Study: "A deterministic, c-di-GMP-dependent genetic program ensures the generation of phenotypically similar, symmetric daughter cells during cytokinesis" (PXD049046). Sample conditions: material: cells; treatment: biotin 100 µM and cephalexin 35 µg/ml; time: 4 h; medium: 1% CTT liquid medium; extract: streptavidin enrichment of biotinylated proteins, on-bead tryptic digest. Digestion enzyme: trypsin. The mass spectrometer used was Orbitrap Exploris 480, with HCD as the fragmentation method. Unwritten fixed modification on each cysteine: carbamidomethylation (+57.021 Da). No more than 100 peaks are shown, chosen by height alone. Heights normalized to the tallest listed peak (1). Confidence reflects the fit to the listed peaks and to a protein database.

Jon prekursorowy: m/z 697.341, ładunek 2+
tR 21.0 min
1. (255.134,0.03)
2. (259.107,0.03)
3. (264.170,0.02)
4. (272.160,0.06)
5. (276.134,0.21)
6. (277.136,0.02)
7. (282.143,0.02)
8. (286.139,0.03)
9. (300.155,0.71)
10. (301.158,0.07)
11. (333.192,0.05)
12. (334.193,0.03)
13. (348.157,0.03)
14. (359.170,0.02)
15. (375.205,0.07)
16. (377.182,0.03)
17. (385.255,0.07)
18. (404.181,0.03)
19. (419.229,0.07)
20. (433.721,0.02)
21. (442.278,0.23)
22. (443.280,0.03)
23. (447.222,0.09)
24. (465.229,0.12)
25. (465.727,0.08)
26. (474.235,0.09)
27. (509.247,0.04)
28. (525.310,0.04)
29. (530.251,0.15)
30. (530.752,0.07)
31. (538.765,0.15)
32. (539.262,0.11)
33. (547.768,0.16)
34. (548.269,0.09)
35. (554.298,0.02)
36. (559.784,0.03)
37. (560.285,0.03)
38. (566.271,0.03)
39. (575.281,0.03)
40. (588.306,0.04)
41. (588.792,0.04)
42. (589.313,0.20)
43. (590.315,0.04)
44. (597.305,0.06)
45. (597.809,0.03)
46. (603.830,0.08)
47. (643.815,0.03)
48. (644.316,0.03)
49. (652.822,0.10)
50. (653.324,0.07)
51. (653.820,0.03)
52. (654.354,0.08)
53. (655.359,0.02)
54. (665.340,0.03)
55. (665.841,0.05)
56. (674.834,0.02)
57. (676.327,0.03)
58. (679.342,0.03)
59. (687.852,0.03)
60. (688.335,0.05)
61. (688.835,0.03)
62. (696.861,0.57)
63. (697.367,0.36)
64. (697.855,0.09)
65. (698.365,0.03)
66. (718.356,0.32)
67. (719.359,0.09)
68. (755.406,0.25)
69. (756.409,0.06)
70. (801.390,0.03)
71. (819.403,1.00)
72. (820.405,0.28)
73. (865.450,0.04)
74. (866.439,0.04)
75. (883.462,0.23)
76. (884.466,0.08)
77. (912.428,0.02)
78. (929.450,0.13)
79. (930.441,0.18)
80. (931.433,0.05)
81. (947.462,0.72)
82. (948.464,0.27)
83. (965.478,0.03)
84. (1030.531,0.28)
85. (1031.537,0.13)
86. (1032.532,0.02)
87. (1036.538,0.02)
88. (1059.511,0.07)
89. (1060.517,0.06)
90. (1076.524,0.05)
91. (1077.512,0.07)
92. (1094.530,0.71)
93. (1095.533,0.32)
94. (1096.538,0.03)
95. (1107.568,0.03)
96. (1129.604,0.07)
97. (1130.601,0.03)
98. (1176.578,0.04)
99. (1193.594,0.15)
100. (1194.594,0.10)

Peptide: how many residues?
12 residues long.

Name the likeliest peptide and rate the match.
AEVFQTEM[Oxidation]GPLR 0.99

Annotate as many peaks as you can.
  819.403 y7+
  947.462 y8+
  300.155 b3+
  1094.530 y9+
  1095.533 y9+ isotope
  718.356 y6+
  820.405 y7+ isotope
  1030.531 y9-CH4SO+
  948.464 y8+ isotope
  755.406 y7-CH4SO+
  883.462 y8-CH4SO+
  442.278 y4+
  276.134 internal FQ
  589.313 y5+
  930.441 y8-NH3+
  547.768 y9++
  1193.594 y10+
  538.765 y9-H2O++
  929.450 y8-H2O+
  1031.537 y9-CH4SO+ isotope
  465.229 y8-H2O++
  539.262 y9-H2O++ isotope
  652.822 y11-H2O++
  1194.594 y10+ isotope
  447.222 b4+
  548.269 y9++ isotope
  719.359 y6+ isotope
  474.235 y8++
  465.727 y8-H2O++ isotope
  884.466 y8-CH4SO+ isotope
  654.354 y6-CH4SO+
  1129.604 y10-CH4SO+
  419.229 a4+
  653.324 y11-H2O++ isotope
  375.205 internal VFQ
  385.255 y3+
  301.158 b3+ isotope
  1077.512 y9-NH3+
  756.409 y7-CH4SO+ isotope
  597.305 y10++
  272.160 a3+
  1076.524 y9-H2O+
  665.841 precursor-CH4SO++ isotope
  688.335 precursor-H2O++
  588.792 y10-NH3++
  590.315 y5+ isotope
  525.310 y5-CH4SO+
  1176.578 y10-NH3+
  575.281 b5+
  1130.601 y10-CH4SO+ isotope
  801.390 y7-H2O+
  676.327 b6+
  688.835 precursor-H2O++ isotope
  665.340 precursor-CH4SO++
  377.182 internal FQT
  443.280 y4+ isotope
  597.809 y10++ isotope
  653.820 y11-H2O++ 2nd isotope
  1096.538 y9+ 2nd isotope
  277.136 internal FQ isotope
  359.170 internal FQT-H2O
  1032.532 y9-CH4SO+ 2nd isotope
  282.143 b3-H2O+
  655.359 y6-CH4SO+ isotope

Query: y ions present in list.
y3, y4, y5, y6, y7, y8, y9 and y10.

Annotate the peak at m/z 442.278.
The ion y4+ accounts for m/z 442.278: the last 4 residues (GPLR), charge 1+.